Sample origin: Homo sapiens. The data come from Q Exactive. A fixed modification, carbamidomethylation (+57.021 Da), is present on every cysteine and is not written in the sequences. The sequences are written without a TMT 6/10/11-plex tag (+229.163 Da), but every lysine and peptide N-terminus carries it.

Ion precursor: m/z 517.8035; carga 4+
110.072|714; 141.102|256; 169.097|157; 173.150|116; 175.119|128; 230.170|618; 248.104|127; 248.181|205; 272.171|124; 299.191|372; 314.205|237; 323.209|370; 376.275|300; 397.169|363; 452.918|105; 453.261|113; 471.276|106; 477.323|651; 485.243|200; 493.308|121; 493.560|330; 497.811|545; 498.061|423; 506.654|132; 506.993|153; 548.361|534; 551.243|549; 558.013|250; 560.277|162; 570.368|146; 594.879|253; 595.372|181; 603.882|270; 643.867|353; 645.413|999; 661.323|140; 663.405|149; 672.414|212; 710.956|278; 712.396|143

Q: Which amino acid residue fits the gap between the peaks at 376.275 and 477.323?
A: The peaks are 101.048 apart, matching threonine (T) with residue mass 101.048.

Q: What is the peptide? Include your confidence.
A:
1. S[+79.9663]PGPPALKHPATK (99%)

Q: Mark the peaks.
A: y1 (376.28), y2 (477.32), y3 (548.36), y4 (645.41), y4^2+ (323.21), y6^2+ (570.37), y9^2+ (710.96), y10^3+ (506.65), y12^3+ (558.01), b1 (397.17), b3 (551.24), b8^2+ (643.87), b9^2+ (712.40), y4-H2O^2+ (314.21), b3-H3PO4 (453.26), b8-H3PO4^2+ (594.88), b9-H3PO4^2+ (663.41), precursor-H3PO4^4+ (493.31), int PA-CO (141.10), int PA (169.10), immonium H (110.07), tag ion (230.17), y10^3+ iso1 (506.99), b8-H3PO4^2+ iso1 (595.37)

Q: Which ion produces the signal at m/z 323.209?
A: That's y4^2+ at m/z 323.209, in other words the last 4 residues (PATK), charge 2+.

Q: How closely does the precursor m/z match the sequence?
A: theoretical_mz=517.8035; error=-0.1 ppm.